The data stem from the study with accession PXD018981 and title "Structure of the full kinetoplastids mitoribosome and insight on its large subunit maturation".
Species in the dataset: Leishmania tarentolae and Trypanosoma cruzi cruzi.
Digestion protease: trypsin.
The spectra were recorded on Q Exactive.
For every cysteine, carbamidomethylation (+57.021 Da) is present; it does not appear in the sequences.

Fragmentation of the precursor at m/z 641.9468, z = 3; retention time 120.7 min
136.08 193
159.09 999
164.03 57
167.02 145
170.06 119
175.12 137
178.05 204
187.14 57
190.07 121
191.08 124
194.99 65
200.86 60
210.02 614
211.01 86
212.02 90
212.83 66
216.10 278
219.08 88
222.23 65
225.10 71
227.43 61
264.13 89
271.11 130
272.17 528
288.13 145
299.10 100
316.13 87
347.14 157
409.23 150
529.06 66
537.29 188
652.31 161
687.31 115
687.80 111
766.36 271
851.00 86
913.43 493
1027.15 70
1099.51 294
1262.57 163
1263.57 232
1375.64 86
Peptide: WESMQYWFNDQHPR [99%]
Mods: none
Theoretical neutral mass: 1922.8159 Da
Error: +1.4 ppm
Bond coverage: 10 of 13
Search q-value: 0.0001
Precursor neutral mass: 1922.819 Da
Fragment assignments: immonium Y at 136.08 | immonium W at 159.09 | y1 at 175.12 | internal-SM-CO at 191.08 | internal-SM at 219.08 | y2 at 272.17 | a2 at 288.13 | b2 at 316.13 | internal-SMQ at 347.14 | y3 at 409.23 | y4 at 537.29 | y5 at 652.31 | y10-NH3++ at 687.31 | y6 at 766.36 | y7 at 913.43 | y8 at 1099.51 | y9 at 1262.57 | y9 13C at 1263.57